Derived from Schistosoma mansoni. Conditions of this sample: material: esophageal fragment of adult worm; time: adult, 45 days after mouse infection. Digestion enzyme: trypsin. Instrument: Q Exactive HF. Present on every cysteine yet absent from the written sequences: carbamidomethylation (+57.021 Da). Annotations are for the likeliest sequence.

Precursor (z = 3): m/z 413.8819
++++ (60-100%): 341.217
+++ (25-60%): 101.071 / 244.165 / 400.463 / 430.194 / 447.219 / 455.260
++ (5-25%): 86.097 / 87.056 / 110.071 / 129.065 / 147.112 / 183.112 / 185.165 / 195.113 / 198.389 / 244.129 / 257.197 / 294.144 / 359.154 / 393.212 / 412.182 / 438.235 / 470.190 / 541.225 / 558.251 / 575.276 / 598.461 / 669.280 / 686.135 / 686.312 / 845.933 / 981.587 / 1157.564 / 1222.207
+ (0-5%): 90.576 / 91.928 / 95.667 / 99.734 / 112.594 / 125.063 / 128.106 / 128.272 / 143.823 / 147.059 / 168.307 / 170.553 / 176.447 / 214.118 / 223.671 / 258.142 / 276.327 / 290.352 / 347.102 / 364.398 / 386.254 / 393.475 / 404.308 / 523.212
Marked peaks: 87.056 (imm(N)), 101.071 (imm(Q)), 147.112 (y1), 195.113 (internal PP), 214.118 (internal VN), 244.129 (b2), 244.165 (y2), 341.217 (y3), 359.154 (b3), 412.182 (b4-H2O), 430.194 (b4), 438.235 (y4-NH3), 455.260 (y4), 541.225 (b5-NH3), 558.251 (b5), 669.280 (b6-NH3), 686.312 (b6)
Leading candidate: KDDAQQVNPPK
Assignment confidence: 99%
Molecular formula: C52H86N16O19 | Precursor error: -1.3 ppm | Backbone bonds with an ion: 9 of 10 | Order taken from the database: K1-D2